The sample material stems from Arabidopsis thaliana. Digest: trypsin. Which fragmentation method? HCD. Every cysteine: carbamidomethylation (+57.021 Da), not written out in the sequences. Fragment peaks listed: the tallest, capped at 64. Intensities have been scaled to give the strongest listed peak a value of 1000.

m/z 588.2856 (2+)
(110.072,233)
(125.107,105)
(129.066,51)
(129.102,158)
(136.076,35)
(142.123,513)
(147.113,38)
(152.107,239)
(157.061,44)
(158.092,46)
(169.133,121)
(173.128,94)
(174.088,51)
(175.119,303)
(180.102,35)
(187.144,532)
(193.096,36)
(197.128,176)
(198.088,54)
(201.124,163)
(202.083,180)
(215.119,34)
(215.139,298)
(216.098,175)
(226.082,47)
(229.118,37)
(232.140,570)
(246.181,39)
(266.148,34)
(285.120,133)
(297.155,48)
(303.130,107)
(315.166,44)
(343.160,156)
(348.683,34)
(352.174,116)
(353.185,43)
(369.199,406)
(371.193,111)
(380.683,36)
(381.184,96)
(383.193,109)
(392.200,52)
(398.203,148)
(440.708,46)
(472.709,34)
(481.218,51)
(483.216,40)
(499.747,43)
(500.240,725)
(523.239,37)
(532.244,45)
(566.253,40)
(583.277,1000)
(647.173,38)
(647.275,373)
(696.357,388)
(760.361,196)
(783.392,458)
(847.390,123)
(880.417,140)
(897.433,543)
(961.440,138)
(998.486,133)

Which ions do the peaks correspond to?
175.12 -> y1 +R; 232.14 -> y2 +G; 369.20 -> y3 +H; 500.24 -> y4 +M; 647.28 -> y5 +M[+15.9949]; 760.36 -> y6 +L; 380.68 -> y6 2+; 847.39 -> y7 +S; 961.44 -> y8 +N; 481.22 -> y8 2+; 215.14 -> b2 +LT; 158.09 -> y1-NH3; 352.17 -> y3-NH3; 483.22 -> y4-NH3; 583.28 -> y5-CH4SO; 696.36 -> y6-CH4SO; 348.68 -> y6-CH4SO 2+; 783.39 -> y7-CH4SO; 897.43 -> y8-CH4SO; 472.71 -> y8-NH3 2+; 998.49 -> y9-CH4SO; 197.13 -> b2-H2O; 398.20 -> b4-H2O; 187.14 -> a2; 173.13 -> int. SL-CO; 174.09 -> int. NS-CO; 198.09 -> int. TN-H2O; 201.12 -> int. SL; 202.08 -> int. NS; 216.10 -> int. TN; 285.12 -> int. TNS-H2O; 297.16 -> int. NSL-H2O; 303.13 -> int. TNS; 315.17 -> int. NSL; 110.07 -> imm(H)

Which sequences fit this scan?
LTNSLM[+15.9949]MHGR
Estimated confidence: 0.99